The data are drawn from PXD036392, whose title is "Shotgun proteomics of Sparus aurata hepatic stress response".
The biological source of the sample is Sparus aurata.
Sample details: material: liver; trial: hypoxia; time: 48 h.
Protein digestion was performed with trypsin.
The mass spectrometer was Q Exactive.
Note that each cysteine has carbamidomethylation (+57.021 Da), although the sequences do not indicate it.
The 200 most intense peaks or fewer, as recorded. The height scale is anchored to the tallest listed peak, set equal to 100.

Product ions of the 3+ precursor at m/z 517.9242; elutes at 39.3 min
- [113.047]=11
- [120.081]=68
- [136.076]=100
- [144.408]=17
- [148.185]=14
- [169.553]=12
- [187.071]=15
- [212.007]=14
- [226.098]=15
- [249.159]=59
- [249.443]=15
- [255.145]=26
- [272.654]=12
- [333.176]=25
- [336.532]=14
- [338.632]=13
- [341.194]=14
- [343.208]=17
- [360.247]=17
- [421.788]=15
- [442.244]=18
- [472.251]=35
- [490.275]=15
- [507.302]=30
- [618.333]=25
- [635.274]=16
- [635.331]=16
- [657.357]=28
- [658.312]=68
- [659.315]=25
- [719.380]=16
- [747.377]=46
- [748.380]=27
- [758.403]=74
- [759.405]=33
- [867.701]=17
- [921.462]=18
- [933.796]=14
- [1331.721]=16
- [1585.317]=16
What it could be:
- RVYAQEFGEEAPR	almost certain, 99%
PTMs: none; Elemental formula: C68H102N20O22; Monoisotopic mass: 1550.7478 Da; Precursor error: +1.9 ppm; Share of listed intensity explained: 46%; Protein: Galactokinase (galk1, A0A671VEI1); Taxon: Sparus aurata; Precursor neutral mass: 1550.751 Da; Stretches of unproven order: R1-A4, G8-E9, A11-R13
Identified fragments:
120.081,b2-NH3²⁺
136.076,Y immonium
187.071,internal GE
255.145,y2-NH3
343.208,y3
472.251,y4
490.275,b4
618.333,b5
658.312,y6
659.315,y6 isotope
719.380,a6
747.377,b6
748.380,b6 isotope